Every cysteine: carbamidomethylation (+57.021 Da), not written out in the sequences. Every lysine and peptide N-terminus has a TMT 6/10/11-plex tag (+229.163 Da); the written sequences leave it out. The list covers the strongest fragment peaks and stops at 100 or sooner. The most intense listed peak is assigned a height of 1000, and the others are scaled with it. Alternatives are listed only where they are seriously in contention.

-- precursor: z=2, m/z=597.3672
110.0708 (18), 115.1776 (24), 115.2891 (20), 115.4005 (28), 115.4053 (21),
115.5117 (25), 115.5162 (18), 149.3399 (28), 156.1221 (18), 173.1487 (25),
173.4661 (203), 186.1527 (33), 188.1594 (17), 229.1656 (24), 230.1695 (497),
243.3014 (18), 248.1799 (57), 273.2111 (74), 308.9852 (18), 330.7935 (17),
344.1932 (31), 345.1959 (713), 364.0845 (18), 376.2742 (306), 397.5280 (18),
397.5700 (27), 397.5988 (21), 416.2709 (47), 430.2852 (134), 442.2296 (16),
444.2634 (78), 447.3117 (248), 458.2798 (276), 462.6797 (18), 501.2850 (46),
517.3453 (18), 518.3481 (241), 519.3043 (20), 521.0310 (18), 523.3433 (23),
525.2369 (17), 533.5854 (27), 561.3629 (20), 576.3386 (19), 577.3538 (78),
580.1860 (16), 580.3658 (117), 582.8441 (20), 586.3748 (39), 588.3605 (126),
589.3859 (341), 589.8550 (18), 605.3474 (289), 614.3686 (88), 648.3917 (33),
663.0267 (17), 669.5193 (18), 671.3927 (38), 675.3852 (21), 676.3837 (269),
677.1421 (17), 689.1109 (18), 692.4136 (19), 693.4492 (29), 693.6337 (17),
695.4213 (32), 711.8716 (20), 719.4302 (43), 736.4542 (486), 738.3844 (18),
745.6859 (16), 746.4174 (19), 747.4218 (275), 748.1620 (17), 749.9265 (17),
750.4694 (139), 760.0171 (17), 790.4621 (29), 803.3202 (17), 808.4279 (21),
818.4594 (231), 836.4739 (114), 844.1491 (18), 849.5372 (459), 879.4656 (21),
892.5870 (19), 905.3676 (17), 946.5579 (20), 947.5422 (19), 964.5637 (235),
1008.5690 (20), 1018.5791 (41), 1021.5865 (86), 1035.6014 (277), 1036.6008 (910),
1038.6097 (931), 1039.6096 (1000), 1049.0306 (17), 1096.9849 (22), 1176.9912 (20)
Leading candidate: DIFAAAK
Probability: 98%
Modified residues: only the fixed ones | Elemental formula: C50[13C]8H94N10[15N]2O14 | Mass error: -1.9 ppm | Matched intensity: 47% | Backbone bonds with an ion: 6 of 6 | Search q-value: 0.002 | Source protein: Isocitrate dehydrogenase [NAD] subunit 2, mitochondrial (CTHT_0033640, G0S5U4) | Location: 72-78 | Protein's organism: Chaetomium thermophilum | Order not fixed by the main ion series: none
Matched peaks:
230.17 intact tag
345.20 b1
376.27 y1
430.29 a2
447.31 y2
458.28 b2
518.35 y3
577.35 a3
588.36 parent-H2O 2+
589.39 y4
605.35 b3
648.39 a4
676.38 b4
719.43 y5-NH3
736.45 y5
747.42 b5
790.46 a6
818.46 b6
849.54 y6

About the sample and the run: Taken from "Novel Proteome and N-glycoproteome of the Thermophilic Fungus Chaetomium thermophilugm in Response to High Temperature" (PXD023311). Origin (species): Thermochaetoides thermophila. Sample details: strain: CGMCC 3.17990; material: mycelium; medium: CCM medium; time: 3 days growth; temperature: 30, 50 and 55 °C mixed in one TMT set; fraction: 11. The digestion used trypsin. The spectra come from Q Exactive Plus, and fragmentation was by HCD.